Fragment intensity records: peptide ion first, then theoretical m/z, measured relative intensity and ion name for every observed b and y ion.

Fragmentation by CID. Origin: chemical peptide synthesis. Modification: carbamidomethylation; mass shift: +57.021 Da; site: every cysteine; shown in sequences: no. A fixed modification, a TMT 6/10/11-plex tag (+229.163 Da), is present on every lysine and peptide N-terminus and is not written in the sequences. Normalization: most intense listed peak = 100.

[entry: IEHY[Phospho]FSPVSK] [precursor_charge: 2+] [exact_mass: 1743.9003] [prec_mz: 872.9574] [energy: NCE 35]
      m/z      相対強度        帰属
-----------------------------
 343.2543      21.0        b1
 373.7341       3.0      y5++
 376.2757     100.0        y1
 447.2683      24.0      y6++
 463.3078      21.0        y2
 472.2969      37.0        b2
 500.2306       6.0      b5++
 562.3762       8.0        y3
 592.2729       3.0      b7++
 609.3558      17.0        b3
 637.3126       4.0      y8++
 641.8072      11.0      b8++
 659.4290      56.0        y4
 685.3232      12.0      b9++
 701.8339       2.0      y9++
 746.4610      34.0        y5
 852.3854      35.0        b4
 893.5294      23.0        y6
 999.4539      16.0        b5
1086.4858      12.0        b6
1136.5591      17.0        y7
1183.5387       3.0        b7
1273.6179      31.0        y8
1282.6071      17.0        b8
1369.6390      22.0        b9
1402.6605       6.0        y9

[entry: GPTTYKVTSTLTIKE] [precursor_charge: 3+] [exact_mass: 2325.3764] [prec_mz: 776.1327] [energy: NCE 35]
      m/z      相対強度        帰属
-----------------------------
 287.1917       9.8        b1
 485.2921       4.9        b3
 505.3183      43.9        y2
 553.8342      53.7      b6++
 561.3344       2.4      y8++
 586.3398       9.8        b4
 603.3683      41.5      b7++
 618.4024      29.3        y3
 653.8922      36.6      b8++
 697.4082      29.3      b9++
 719.4501      61.0        y4
 747.9321      46.3     b10++
 749.4031      21.9        b5
 789.4976      14.6     y10++
 804.4741      34.2     b11++
 832.5341      43.9        y5
 854.9979      41.5     b12++
 871.0292      12.2     y11++
 911.5400      24.4     b13++
 921.5530      14.6     y12++
 933.5818      26.8        y6
 972.0769       4.9     y13++
1020.6138     100.0        y7
1090.1689       4.9     b14++
1106.6610       4.9        b6
1121.6615      43.9        y8
1205.7294       4.9        b7
1220.7300      17.1        y9
1393.8091       2.4        b9

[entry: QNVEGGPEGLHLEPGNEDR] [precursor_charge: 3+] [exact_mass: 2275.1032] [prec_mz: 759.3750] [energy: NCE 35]
      m/z      相対強度        帰属
-----------------------------
 290.1459       8.0        y2
 358.2288       3.0        b1
 472.2717       5.0        b2
 533.7493      20.0      y9++
 571.3401       8.0        b3
 590.2529       8.0        y5
 618.8020      12.0     y11++
 674.3464      83.0     b11++
 687.3057     100.0        y6
 700.3827      22.0        b4
 730.8884      36.0     b12++
 731.8497       8.0     y13++
 788.8712      12.0     y15++
 795.4097     100.0     b13++
 814.4257      24.0        b6
 816.3483      44.0        y7
 843.9361       3.0     b14++
 853.3925       2.0     y16++
 872.4468       2.0     b15++
 902.9266       1.0     y17++
 911.4784       2.0        b7
 929.4323      53.0        y8
 959.9481       3.0     y18++
 993.9896      20.0     b17++
1040.5210      18.0        b8
1051.5031      23.0     b18++
1066.4912      21.0        y9
1097.5425      17.0        b9
1179.5753       1.0       y10
1210.6266      41.0       b10
1236.5967       3.0       y11
1347.6854       2.0       b11
1460.7695       1.0       b12
1589.8121       2.0       b13

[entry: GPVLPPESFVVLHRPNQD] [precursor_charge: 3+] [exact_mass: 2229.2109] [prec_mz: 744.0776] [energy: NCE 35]
      m/z      相対強度        帰属
-----------------------------
 262.1034       1.0        y2
 287.1917       2.0        b1
 315.1537       1.0      y5++
 384.2444       8.0        b2
 440.2252       4.0      y7++
 473.1991      12.0        y4
 483.3128      13.0        b3
 489.7594       7.0      y8++
 539.2936       5.0      y9++
 596.3969     100.0        b4
 612.8278       4.0     y10++
 629.3002      37.0        y5
 656.3439       7.0     y11++
 693.4497       6.0        b5
 720.8651       3.0     y12++
 766.3591      54.0        y6
 769.3915       3.0     y13++
 790.5024       1.0        b6
 801.4663      12.0     b13++
 817.9179      34.0     y14++
 879.4431      97.0        y7
 919.5450      12.0        b7
 928.0432       2.0     b15++
 972.5205       4.0     y17++
 978.5115      39.0        y8
 985.0647       2.0     b16++
1006.5771       8.0        b8
1077.5800      10.0        y9
1153.6455       7.0        b9
1224.6484       2.0       y10
1252.7139       6.0       b10
1311.6804       3.0       y11
1351.7823       3.0       b11
1464.8663       7.0       b12
1537.7758       2.0       y13
1634.8285       1.0       y14